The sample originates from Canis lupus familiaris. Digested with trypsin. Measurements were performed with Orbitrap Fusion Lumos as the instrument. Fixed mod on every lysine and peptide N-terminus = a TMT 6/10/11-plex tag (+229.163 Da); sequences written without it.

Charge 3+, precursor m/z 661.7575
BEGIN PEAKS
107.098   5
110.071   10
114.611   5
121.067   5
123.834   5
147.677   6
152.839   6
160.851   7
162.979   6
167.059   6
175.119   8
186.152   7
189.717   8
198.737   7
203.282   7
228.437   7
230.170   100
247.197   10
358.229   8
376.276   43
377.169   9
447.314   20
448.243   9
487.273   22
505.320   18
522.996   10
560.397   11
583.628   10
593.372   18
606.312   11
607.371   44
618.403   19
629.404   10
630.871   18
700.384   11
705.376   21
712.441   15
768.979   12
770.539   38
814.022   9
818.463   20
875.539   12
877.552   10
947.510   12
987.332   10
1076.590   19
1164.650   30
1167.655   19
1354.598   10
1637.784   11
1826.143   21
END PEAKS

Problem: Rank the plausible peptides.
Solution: QEVNVGKPLIAK
Assignment confidence: 99%

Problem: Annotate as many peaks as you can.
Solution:
| m/z | ion |
|---|---|
| 230.17 | tag ion |
| 358.23 | b1 |
| 376.28 | y1 |
| 447.31 | y2 |
| 487.27 | b2 |
| 560.40 | y3 |
| 607.37 | b7++ |
| 700.38 | b4 |
| 712.44 | b9++ |
| 768.98 | b10++ |
| 770.54 | y5 |

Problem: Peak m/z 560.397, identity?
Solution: The ion y3 accounts for m/z 560.397: the last 3 residues (IAK), charge 1+.

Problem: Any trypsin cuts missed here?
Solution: Missed cleavages: none.

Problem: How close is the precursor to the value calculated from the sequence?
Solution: Error in ppm: +0.5 (calculated m/z 661.7572).

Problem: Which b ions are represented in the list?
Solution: b1, b2, b4, b7, b9 and b10.